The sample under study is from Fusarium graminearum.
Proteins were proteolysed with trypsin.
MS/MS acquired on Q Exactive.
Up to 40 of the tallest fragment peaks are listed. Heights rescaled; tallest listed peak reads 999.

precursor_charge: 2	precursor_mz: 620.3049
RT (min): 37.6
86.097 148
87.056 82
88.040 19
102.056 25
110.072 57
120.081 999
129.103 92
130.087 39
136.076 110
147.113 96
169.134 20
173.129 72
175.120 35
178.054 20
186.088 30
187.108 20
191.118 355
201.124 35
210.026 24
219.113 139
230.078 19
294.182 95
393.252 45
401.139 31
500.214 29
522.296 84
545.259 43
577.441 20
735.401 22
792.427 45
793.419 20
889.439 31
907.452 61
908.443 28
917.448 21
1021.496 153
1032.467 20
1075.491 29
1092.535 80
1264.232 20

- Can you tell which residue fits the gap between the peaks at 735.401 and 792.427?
  Gap of 57.026 observed, consistent with residue mass 57.021 for glycine (G).

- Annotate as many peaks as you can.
  87.056 -> N immonium, 102.056 -> E immonium, 120.081 -> F immonium, 129.103 -> y1-H2O, 130.087 -> y1-NH3, 147.113 -> y1, 186.088 -> AN internal, 191.118 -> a2, 219.113 -> b2, 230.078 -> NS(fo) internal, 294.182 -> y2, 393.252 -> y3, 401.139 -> NS(fo)GN internal, 522.296 -> y4, 735.401 -> y6, 792.427 -> y7, 889.439 -> y8-H2O, 907.452 -> y8, 1021.496 -> y9, 1075.491 -> b10-H2O, 1092.535 -> y10

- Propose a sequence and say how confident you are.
  FANS(fo)GNVEVFK (90%)

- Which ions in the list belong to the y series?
  y1, y2, y3, y4, y6, y7, y8, y9 and y10.